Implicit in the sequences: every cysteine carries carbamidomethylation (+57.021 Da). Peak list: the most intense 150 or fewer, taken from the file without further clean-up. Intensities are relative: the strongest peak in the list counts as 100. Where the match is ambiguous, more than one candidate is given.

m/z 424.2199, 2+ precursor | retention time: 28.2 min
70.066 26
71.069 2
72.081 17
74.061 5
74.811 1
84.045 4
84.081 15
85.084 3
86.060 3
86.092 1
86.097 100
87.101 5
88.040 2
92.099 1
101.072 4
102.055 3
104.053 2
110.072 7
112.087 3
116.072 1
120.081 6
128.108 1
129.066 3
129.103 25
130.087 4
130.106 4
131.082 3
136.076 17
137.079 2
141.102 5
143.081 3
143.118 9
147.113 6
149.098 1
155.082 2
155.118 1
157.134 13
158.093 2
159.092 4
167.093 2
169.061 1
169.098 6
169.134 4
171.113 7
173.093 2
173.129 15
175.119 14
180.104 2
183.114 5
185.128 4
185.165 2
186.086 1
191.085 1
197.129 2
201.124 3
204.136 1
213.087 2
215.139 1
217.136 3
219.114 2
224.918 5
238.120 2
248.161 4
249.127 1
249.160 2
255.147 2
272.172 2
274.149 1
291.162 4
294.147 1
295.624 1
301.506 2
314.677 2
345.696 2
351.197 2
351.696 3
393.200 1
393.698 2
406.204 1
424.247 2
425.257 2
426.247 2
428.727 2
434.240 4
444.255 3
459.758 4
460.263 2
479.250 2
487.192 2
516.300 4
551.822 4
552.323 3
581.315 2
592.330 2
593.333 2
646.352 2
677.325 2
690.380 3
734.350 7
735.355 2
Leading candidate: LGGADWTK
How sure: 95%
PTMs: none; Molecular formula: C38H58N10O12; Calculated monoisotopic mass: 846.4236 Da; Precursor error: +2.0 ppm; Cleavages seen: 5 of 7; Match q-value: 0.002; From protein: Transcription-repair-coupling factor (mfd, A0ABY6I6C4); Location: 572-579; Precursor neutral mass: 846.425 Da
Peak annotations:
ion	m/z
y1	147.113
y2	248.161
y3	434.240
y6	677.325
y7	734.350
b2	171.113
y1-H2O	129.103
y1-NH3	130.087
a2	143.118
int. GGA	186.086
imm. T	74.061
imm. K-NH3	84.081
imm. L/I	86.097
imm. D	88.040
imm. W	159.092
imm. K-NH3 M+1	85.084
imm. L/I M+1	87.101
y1-H2O M+1	130.106
y7 M+1	735.355

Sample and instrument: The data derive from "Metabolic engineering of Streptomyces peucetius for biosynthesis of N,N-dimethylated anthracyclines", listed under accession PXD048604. Sampled organism(s): Streptomyces peucetius subsp. caesius. Protease: trypsin. Data were collected with HCD fragmentation on Q Exactive HF.